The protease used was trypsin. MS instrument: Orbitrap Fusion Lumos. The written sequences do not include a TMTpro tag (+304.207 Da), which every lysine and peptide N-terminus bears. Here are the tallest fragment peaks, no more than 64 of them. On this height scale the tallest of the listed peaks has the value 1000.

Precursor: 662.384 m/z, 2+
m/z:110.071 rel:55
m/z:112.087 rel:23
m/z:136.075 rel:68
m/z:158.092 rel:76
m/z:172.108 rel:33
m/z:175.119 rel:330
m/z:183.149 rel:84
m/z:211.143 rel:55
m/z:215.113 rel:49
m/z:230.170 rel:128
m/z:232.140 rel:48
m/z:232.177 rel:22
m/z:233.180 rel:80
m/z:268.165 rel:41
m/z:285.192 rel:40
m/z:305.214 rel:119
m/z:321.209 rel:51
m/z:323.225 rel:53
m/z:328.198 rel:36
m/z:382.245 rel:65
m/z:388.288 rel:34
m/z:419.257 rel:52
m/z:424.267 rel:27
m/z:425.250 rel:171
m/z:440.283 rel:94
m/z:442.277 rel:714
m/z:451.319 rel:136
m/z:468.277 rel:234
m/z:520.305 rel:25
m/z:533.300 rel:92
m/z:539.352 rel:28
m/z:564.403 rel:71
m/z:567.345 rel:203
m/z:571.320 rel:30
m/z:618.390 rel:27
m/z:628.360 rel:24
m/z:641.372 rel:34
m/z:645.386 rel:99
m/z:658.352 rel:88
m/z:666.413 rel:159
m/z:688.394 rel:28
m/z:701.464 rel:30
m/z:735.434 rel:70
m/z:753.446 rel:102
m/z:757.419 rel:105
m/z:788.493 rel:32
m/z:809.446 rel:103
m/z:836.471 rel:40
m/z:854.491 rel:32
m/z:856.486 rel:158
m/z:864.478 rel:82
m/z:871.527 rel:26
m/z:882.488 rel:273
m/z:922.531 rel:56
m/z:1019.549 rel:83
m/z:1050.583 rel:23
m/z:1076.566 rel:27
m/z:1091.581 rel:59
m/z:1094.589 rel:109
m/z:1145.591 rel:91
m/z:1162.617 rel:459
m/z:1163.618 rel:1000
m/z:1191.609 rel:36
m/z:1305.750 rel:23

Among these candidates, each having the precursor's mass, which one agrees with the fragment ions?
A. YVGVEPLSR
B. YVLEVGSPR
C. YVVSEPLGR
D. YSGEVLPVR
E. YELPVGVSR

Answer C: YVVSEPLGR. Matches (b and y ions) = 5 for A, 5 for B, 12 for C, 4 for D and 3 for E.

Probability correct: 0.99
Fragment ions: y4+ (442.28), y1+ (175.12), b5+ (882.49), b1+ (468.28), b2+ (567.35), y4-NH3+ (425.25), b3+ (666.41), y8+ (856.49), intact tag (305.21), y7+ (757.42), b4+ (753.45), a1+ (440.28), y6+ (658.35), int(PL-CO) (183.15), b5-H2O+ (864.48), y1-NH3+ (158.09), b4-H2O+ (735.43), immonium Y (136.08), int(PL) (211.14), y2-NH3+ (215.11), y2+ (232.14), int(PLG) (268.17), y3-NH3+ (328.20), a5+ (854.49), y5+ (571.32), a2+ (539.35), y4-H2O+ (424.27), immonium R-NH3 (112.09)